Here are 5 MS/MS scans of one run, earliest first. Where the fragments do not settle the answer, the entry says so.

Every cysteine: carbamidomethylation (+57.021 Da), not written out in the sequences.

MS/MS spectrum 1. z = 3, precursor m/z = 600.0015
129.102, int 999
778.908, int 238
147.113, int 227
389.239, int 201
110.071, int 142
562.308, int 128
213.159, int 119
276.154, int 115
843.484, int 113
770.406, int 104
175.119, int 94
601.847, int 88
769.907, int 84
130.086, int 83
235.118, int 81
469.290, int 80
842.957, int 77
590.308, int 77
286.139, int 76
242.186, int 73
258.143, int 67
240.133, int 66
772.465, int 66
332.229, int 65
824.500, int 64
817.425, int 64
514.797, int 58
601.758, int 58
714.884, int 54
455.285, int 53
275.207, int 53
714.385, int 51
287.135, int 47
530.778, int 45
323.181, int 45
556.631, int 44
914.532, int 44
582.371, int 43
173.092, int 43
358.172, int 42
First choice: IKECSEKVELIHGKK
Chance of being right: 99%
Molecular formula: C78H136N22O24S
Error: +0.5 ppm
Measured neutral mass: 1796.983 Da
Peaks accounted for: 147.113 y1 | 275.207 y2 | 332.229 y3 | 469.290 y4 | 582.371 y5 | 824.500 y7 | 714.385 y12^2+ | 778.908 y13^2+ | 842.957 y14^2+ | 562.308 y14^3+ | 242.186 b2 | 129.102 y1-H2O | 130.086 y1-NH3 | 769.907 y13-H2O^2+ | 323.181 int HGK | 455.285 int VELI | 110.071 Imm-H | 714.884 y12^2+ isotope | 770.406 y13-H2O^2+ isotope

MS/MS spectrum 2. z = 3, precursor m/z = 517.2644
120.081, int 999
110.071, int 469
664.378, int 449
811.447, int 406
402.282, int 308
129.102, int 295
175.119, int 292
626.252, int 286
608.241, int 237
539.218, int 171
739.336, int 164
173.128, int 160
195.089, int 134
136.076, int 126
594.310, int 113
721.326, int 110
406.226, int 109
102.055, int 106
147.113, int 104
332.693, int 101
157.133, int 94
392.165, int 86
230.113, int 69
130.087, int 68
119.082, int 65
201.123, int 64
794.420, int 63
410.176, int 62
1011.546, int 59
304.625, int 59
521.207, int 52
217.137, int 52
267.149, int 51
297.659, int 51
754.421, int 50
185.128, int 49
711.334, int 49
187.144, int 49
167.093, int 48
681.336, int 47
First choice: HGGGTESLFFDKVR
Chance of being right: 99%
Molecular formula: C69H104N20O21
Error: +1.9 ppm
Measured neutral mass: 1548.771 Da
Peaks accounted for: 175.119 y1 | 402.282 y3 | 664.378 y5 | 332.693 y5^2+ | 811.447 y6 | 406.226 y6^2+ | 195.089 b2 | 410.176 b5 | 539.218 b6 | 626.252 b7 | 739.336 b8 | 794.420 y6-NH3 | 392.165 b5-H2O | 521.207 b6-H2O | 608.241 b7-H2O | 304.625 b7-H2O^2+ | 721.326 b8-H2O | 167.093 a2 | 173.128 int SL-CO | 201.123 int SL | 102.055 Imm-E | 110.071 Imm-H | 120.081 Imm-F

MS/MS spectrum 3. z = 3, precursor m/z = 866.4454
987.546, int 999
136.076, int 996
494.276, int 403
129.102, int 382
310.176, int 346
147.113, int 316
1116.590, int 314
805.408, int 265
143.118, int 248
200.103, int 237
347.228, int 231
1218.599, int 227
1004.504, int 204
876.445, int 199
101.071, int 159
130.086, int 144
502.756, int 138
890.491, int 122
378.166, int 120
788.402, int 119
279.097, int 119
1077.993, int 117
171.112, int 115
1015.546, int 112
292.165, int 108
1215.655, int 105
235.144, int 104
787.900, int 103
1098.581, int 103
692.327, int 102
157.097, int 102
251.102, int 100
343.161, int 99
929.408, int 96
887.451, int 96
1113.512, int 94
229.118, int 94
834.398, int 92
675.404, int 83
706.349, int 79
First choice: GIYKDDIAQVDYVEPSQNTISLK at M+1
Chance of being right: 90%
Molecular formula: C115H182N28O40
Measured neutral mass: 2596.314 Da (M+1 peak)
Peaks accounted for: 147.113 y1 | 347.228 y3 | 675.404 y6 | 890.491 y8 | 987.546 y9 | 494.276 y9^2+ | 1116.590 y10 | 1215.655 y11 | 171.112 b2 | 692.327 b6 | 805.408 b7 | 876.445 b8 | 1004.504 b9 | 502.756 b9^2+ | 1218.599 b11 | 129.102 y1-H2O | 130.086 y1-NH3 | 1098.581 y10-H2O | 787.900 y14-H2O^2+ | 788.402 y14-NH3^2+ | 887.451 y16-H2O^2+ | 143.118 a2 | 200.103 int AQ | 229.118 int DI | 251.102 int DY-CO | 279.097 int DY | 292.165 int YK | 343.161 int QVD | 378.166 int VDY | 101.071 Imm-Q | 136.076 Imm-Y

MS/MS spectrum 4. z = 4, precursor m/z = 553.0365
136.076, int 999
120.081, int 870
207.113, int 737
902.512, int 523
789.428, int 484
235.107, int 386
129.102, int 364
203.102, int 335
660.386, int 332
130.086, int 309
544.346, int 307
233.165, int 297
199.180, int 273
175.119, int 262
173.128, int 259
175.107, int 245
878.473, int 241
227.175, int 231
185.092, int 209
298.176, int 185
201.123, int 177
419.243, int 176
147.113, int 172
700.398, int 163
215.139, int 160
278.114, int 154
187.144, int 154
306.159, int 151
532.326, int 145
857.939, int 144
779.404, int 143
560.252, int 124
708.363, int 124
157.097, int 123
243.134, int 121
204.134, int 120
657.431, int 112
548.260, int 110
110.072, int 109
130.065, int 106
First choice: AYIFSIDEKELNILHEM[+15.9949]K
Chance of being right: 60%
Measured neutral mass: 2208.117 Da
Peaks accounted for: 147.113 y1 | 560.252 y4 | 857.939 y14^2+ | 235.107 b2 | 129.102 y1-H2O | 130.086 y1-NH3 | 207.113 a2 | 110.072 Imm-H | 120.081 Imm-F | 136.076 Imm-Y

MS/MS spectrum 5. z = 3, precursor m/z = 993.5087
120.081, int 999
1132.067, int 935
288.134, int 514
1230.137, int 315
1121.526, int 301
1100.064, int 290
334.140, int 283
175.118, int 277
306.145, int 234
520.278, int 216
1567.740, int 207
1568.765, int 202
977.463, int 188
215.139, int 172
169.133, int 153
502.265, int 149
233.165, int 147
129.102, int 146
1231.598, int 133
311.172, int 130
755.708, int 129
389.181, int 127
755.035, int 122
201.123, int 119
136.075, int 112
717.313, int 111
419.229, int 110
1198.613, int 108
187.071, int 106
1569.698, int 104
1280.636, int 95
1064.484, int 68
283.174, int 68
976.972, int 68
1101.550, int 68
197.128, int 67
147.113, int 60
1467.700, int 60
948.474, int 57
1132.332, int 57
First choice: ASFITPVPGGVGPMTVAMLM[+15.9949]QSTVESAKR
Chance of being right: 45%
Other contenders: ASFITPVPGGVGPMTVAM[+15.9949]LMQSTVESAKR (30%); ASFITPVPGGVGPM[+15.9949]TVAMLMQSTVESAKR (10%)
Measured neutral mass: 2977.504 Da
Peaks accounted for, assuming the first: 175.118 y1 | 948.474 y17^2+ | 976.972 y18^2+ | 1132.067 y22^2+ | 1230.137 y24^2+ | 1280.636 y25^2+ | 306.145 b3 | 419.229 b4 | 520.278 b5 | 1100.064 y22-CH4SO^2+ | 288.134 b3-H2O | 502.265 b5-H2O | 169.133 int PV-CO | 197.128 int PV | 201.123 int TV | 215.139 int IT | 311.172 int VPGG | 120.081 Imm-F

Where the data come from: The sample under study is from Homo sapiens. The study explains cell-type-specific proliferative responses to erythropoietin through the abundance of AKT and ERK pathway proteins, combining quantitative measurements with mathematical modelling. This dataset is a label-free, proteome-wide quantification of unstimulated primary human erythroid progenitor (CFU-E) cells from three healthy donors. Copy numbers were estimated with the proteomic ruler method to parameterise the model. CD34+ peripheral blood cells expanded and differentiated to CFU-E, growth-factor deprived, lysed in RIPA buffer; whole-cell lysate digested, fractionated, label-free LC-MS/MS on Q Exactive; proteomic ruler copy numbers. The sample: strain: primary erythroid progenitor (CFU-E) cells; material: whole cell lysate; clinical group: healthy donor; treatment: unstimulated, growth factor deprived; method: label-free LC-MS/MS, Q Exactive. Proteolysis was carried out with trypsin. Precursor fragmentation: HCD.